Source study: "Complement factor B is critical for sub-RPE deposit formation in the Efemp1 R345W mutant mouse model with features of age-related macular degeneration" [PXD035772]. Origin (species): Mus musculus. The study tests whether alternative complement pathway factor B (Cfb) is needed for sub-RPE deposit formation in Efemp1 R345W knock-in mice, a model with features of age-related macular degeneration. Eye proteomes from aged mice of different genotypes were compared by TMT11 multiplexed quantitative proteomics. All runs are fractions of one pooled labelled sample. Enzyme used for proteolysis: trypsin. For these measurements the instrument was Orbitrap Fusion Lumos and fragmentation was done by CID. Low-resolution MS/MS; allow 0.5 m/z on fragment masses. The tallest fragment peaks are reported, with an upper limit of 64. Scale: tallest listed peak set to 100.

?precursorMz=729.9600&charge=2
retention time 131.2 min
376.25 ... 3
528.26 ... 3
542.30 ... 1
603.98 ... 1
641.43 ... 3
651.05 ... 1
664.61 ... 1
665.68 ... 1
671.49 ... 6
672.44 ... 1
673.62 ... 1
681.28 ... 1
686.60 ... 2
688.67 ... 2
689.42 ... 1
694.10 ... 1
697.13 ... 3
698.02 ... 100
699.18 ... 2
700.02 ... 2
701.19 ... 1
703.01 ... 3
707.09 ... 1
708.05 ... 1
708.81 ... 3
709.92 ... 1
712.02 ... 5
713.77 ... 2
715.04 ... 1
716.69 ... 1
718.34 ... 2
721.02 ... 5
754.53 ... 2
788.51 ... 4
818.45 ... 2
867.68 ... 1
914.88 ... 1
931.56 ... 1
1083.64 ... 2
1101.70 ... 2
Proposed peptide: (+229.16)-QGLLM(+15.99)PVVK(+229.16) (confidence 0.90)
PTMs: a TMT 6/10/11-plex tag on the N-terminus, oxidation on M5 and a TMT 6/10/11-plex tag on K9 | Share of listed intensity explained: 15% | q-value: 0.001
Assigned peaks:
y(1): 376.25
b(3): 528.26
b(4): 641.43
y(4): 671.49
y(4) iso1: 672.44
precursor-H2O++: 721.02
b(5): 788.51
b(8): 1083.64